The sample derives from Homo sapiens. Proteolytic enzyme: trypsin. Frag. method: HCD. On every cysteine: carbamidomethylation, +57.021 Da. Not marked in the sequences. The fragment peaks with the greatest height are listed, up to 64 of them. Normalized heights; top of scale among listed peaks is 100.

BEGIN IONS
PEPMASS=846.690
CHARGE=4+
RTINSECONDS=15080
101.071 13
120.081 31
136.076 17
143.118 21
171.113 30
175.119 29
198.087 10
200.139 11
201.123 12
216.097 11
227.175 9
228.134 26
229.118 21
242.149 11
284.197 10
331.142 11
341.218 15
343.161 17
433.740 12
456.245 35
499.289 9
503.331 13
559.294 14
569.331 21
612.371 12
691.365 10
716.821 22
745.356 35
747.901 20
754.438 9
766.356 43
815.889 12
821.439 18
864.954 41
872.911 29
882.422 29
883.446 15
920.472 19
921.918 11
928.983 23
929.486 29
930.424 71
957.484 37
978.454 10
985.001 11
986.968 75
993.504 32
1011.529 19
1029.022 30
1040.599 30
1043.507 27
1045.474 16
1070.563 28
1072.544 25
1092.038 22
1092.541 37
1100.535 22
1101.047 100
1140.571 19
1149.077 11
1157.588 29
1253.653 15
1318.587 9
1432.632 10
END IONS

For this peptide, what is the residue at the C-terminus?
Arginine (R).

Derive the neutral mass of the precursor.
The m/z less the proton mass (1.00728), all multiplied by 4, is 3382.731 Da.

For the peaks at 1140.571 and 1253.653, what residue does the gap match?
The spacing of 113.082 matches leucine or isoleucine (L/I), whose residue mass is 113.084.

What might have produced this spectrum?
VALSQLQCGLLGSAEQSFLQLEQENHSLKR (0.99)

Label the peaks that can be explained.
1101.047 [y19^2+], 864.954 [y14^2+], 957.484 [b9], 1092.541 [y19-NH3^2+], 993.504 [y16^2+], 120.081 [Imm-F], 171.113 [b2], 1029.022 [y17^2+], 929.486 [a9], 175.119 [y1], 1157.588 [y20^2+], 1070.563 [b10], 1072.544 [y18^2+], 928.983 [y15^2+], 1092.038 [y19-H2O^2+], 143.118 [a2], 747.901 [y12^2+], 920.472 [y15-NH3^2+], 1140.571 [y9], 1011.529 [y8], 821.439 [y13^2+], 1253.653 [y10], 883.446 [b8-NH3], 341.218 [internal GLLG], 503.331 [y4], 101.071 [Imm-Q], 201.123 [internal LS], 612.371 [b6], 331.142 [internal CGL], 216.097 [internal SQ], 200.139 [y3-NH3^2+], 242.149 [internal QL], 985.001 [y16-NH3^2+], 1149.077 [y20-NH3^2+], 198.087 [internal SQ-H2O], 691.365 [y11^2+], 284.197 [b3], 227.175 [internal LL], 499.289 [b5], 754.438 [y6]